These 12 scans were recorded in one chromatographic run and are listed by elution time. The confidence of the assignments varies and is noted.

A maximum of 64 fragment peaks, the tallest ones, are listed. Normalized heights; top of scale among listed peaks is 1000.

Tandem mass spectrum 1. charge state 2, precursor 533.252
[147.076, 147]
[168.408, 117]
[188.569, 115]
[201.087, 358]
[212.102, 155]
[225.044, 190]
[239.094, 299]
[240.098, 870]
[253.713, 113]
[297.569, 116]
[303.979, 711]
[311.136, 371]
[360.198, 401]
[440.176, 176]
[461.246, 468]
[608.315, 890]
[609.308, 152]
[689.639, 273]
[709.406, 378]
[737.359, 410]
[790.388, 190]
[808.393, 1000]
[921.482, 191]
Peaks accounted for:
y3 +GQR	360.198
y4 +T	461.246
y5 +F	608.315
y6 +E	737.359
y7 +A	808.393
y7-H2O	790.388
b2-H2O	240.098
b3-H2O	311.136
b4-H2O	440.176
int(AE)	201.087
Peptide: EQAEFTGQR
Probability: 0.99
Neutral mass: 1064.489 Da

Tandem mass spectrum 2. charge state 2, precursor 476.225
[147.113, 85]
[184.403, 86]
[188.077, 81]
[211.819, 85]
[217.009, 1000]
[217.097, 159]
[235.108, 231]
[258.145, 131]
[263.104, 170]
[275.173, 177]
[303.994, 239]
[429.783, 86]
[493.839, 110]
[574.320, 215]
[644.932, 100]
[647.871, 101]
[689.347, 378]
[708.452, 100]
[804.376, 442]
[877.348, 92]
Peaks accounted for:
y1 +K	147.113
y2 +Q	275.173
y5 +AEV	574.320
y6 +D	689.347
y7 +D	804.376
b2 +FD	263.104
y2-NH3	258.145
a2	235.108
Peptide: FDDAEVQK
Probability: 0.99
Neutral mass: 950.435 Da

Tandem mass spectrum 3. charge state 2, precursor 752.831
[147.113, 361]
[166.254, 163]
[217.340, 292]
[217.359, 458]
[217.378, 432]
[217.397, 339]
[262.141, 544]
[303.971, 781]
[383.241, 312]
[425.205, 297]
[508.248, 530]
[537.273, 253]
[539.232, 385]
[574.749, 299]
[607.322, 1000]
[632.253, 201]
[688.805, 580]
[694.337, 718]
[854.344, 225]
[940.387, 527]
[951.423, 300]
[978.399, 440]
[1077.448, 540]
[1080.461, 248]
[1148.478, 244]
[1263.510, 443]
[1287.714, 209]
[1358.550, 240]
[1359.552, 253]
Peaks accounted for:
y1 +K	147.113
y2 +D	262.141
y3 +Y	425.205
y7	940.387
y8 +H	1077.448
y8++	539.232
y9 +A	1148.478
y9++	574.749
y10 +D	1263.510
y10++	632.253
y11++ +L	688.805
b9	951.423
b10 +E	1080.461
b12 +YD	1358.550
y11-NH3	1359.552
Peptide: GALDAHEQEEYDK
Probability: 0.99
Neutral mass: 1503.647 Da

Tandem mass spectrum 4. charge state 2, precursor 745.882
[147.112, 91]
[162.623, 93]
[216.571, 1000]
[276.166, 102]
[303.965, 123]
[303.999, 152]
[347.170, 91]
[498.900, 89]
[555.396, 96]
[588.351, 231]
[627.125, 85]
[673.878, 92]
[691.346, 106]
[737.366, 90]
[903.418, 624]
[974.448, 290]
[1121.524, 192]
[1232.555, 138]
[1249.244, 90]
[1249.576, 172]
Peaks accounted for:
y1 +K	147.112
y7	691.346
y9 +PD	903.418
y10 +A	974.448
y11 +F	1121.524
y12 +Q	1249.576
b5	588.351
y12-NH3	1232.555
p-NH3++	737.366
int(QFA)	347.170
Peptide: KIQFAPDNTGSGQK
Probability: 0.90
Neutral mass: 1489.749 Da

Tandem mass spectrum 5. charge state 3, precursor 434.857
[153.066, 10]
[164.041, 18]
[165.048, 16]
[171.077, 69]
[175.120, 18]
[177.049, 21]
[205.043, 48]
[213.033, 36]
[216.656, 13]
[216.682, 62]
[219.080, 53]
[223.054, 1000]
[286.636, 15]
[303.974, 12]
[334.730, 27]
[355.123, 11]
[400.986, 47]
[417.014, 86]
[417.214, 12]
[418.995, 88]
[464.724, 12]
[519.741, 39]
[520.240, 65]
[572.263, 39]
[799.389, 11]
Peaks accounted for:
y1 +R	175.120
y4 +HME	572.263
y4++	286.636
y6 +NL	799.389
y7++ +E	464.724
y8-H2O++	519.741
y8-NH3++	520.240
a2	219.080
Peptide: DMQENLHMER
Probability: 0.90
Neutral mass: 1301.549 Da

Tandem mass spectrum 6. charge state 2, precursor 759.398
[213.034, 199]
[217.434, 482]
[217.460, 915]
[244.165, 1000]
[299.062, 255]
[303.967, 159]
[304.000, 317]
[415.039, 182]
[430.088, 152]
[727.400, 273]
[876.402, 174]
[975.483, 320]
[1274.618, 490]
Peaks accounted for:
y2 +PK	244.165
y7	876.402
y8 +V	975.483
b11	1274.618
p-CH4SO++	727.400
Peptide: KVESVVLEM[+15.9949]QDPK
Probability: 0.90
Neutral mass: 1516.781 Da

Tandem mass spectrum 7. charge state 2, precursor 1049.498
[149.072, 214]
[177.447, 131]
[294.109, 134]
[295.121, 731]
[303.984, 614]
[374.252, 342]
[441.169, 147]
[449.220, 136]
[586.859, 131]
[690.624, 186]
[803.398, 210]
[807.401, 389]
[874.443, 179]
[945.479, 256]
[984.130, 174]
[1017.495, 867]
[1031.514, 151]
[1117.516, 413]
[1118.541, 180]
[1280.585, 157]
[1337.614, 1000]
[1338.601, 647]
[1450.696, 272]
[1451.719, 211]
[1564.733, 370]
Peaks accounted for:
y3 +ARK	374.252
y7	803.398
y8 +A	874.443
y9 +A	945.479
y11 +GD	1117.516
y12 +Y	1280.585
y13 +G	1337.614
y14 +I	1450.696
y15 +N	1564.733
p-CH4SO++	1017.495
Peptide: AM[+15.9949]TTLNIGYGDAAAQDDARK
Probability: 0.90
Neutral mass: 2096.981 Da

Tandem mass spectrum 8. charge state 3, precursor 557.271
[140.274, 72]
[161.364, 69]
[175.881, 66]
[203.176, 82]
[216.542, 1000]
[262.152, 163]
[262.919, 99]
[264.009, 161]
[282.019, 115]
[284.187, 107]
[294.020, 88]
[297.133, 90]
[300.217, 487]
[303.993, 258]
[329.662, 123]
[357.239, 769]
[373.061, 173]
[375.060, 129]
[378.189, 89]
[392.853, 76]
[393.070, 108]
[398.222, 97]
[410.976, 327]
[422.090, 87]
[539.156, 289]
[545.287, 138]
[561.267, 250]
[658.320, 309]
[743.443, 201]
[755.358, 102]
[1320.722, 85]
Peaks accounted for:
y2 +SR	262.152
y5 +PSD	561.267
y6 +P	658.320
y6++	329.662
y7 +P	755.358
y7++	378.189
b3 +FIH	398.222
b4 +F	545.287
Peptide: FIHFPGESPPPSDSR
Probability: 0.90
Neutral mass: 1668.791 Da

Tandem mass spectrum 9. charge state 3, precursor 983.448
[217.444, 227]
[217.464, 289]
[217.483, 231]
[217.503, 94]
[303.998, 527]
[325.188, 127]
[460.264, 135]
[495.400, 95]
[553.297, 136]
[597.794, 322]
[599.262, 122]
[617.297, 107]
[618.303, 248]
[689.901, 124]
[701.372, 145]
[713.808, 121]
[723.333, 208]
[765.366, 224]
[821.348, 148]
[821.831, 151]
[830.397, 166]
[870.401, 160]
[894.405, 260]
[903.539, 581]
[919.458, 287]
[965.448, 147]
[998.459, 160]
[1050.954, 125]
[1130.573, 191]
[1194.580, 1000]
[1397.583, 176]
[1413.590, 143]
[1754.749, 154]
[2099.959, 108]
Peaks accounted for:
y7	723.333
y8 +F	870.401
y9 +Q	998.459
y11 +PV	1194.580
y11++	597.794
b8	965.448
b12	1397.583
b15 +PM[+15.9949]I	1754.749
int(PVQ)	325.188
Peptide: DTPILQC[+57.0215]HGEMDPM[+15.9949]IPVQFGAM[+15.9949]TAEK
Probability: 0.60
Could also be: DTPILQC[+57.0215]HGEM[+15.9949]DPMIPVQFGAM[+15.9949]TAEK (0.30)
Neutral mass: 2947.322 Da

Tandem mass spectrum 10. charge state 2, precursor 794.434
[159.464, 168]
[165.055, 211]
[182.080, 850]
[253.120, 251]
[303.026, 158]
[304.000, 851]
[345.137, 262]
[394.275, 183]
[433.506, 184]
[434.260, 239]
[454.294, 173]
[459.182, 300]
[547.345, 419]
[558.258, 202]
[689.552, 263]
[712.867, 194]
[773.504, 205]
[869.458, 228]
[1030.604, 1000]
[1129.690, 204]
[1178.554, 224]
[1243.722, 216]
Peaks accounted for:
y4	434.260
y5 +I	547.345
y7 +LI	773.504
y9 +EQ	1030.604
y10 +V	1129.690
y11 +N	1243.722
b3 +TDQ	345.137
b4 +N	459.182
b5 +V	558.258
Peptide: TDQNVEQLIITSVK
Probability: 0.90
Neutral mass: 1586.853 Da

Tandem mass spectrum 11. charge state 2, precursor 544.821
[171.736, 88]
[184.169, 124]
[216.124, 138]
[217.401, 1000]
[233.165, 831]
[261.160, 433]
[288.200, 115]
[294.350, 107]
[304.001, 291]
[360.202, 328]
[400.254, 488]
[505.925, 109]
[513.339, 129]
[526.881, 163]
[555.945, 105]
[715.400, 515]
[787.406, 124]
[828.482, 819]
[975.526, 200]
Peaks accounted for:
y4	400.254
y5 +L	513.339
y7 +SD	715.400
y8 +L	828.482
b2 +LF	261.160
a2	233.165
Peptide: LFLSDLPGVK
Probability: 0.90
Neutral mass: 1087.627 Da

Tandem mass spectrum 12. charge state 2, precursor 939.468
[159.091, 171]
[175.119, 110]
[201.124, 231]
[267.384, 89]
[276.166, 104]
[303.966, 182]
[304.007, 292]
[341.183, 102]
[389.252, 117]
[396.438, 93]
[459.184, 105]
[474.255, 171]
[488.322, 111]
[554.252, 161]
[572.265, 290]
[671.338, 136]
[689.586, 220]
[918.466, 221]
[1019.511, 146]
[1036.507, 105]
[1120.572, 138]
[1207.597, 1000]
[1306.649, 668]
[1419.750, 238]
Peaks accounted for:
y1 +R	175.119
y2 +T	276.166
y3 +L	389.252
y4 +V	488.322
y7 +WED	918.466
y8 +T	1019.511
y9 +T	1120.572
y10 +S	1207.597
y11 +V	1306.649
y12 +L	1419.750
b5	459.184
b6 +L	572.265
b7 +V	671.338
b6-H2O	554.252
imm(W)	159.091
Peptide: DASGQLVSTTWEDVLTR
Probability: 0.99
Neutral mass: 1876.921 Da

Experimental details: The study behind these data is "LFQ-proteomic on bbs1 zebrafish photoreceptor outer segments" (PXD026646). The origin of the sample is Danio rerio. enzyme=trypsin. The mass spectrometer used was Q Exactive HF, with HCD as the fragmentation method.